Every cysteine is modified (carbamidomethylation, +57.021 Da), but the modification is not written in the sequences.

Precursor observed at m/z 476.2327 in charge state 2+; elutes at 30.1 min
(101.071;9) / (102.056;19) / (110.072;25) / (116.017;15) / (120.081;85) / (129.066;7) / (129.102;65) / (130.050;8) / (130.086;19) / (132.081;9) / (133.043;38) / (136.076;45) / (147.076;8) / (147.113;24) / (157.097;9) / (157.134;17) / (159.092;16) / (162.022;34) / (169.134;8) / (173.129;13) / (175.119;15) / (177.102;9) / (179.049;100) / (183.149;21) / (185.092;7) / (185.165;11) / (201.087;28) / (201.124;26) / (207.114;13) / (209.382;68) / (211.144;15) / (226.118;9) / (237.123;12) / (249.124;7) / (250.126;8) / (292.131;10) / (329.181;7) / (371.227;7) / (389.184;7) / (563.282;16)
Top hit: KASFEPLC
Probability: 0.60
Lower-ranked matches: something unlisted, probability 0.40
Precursor neutral mass: 950.451 Da
Assignments: y1 at 179.049, Imm-F at 120.081, Imm-C(cam) at 133.043, Imm-E at 102.056, b5 at 563.282, y2 at 292.131, y3 at 389.184

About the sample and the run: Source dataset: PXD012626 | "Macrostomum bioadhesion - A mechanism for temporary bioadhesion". Taxon: Macrostomum lignano. Experimental condition: strain: DV1. Digestion protease: trypsin. Acquired on Q Exactive with HCD.